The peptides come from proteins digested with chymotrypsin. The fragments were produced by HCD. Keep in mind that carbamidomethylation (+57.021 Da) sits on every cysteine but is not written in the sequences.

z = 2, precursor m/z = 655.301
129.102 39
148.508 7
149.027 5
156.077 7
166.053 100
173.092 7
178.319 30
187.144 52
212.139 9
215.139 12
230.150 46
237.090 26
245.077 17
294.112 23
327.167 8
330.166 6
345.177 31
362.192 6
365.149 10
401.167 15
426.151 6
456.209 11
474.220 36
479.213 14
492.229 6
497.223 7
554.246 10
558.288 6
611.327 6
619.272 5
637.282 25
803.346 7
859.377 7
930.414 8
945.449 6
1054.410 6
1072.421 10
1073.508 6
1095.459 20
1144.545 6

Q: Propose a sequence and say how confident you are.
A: TIDEKGTEAAGAM[Oxidation] (99%)

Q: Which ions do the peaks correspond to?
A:
y1+	166.053
a2+	187.144
y2+	237.090
y3+	294.112
y11+	1095.459
int. DE	245.077
b2+	215.139
y4+	365.149
y2-CH4SO+	173.092
b12+	1144.545
b11+	1073.508
b3+	330.166
b9+	945.449

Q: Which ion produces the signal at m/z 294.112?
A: Identity of m/z 294.112: y3+ - the last 3 residues (GAM), charge 1+.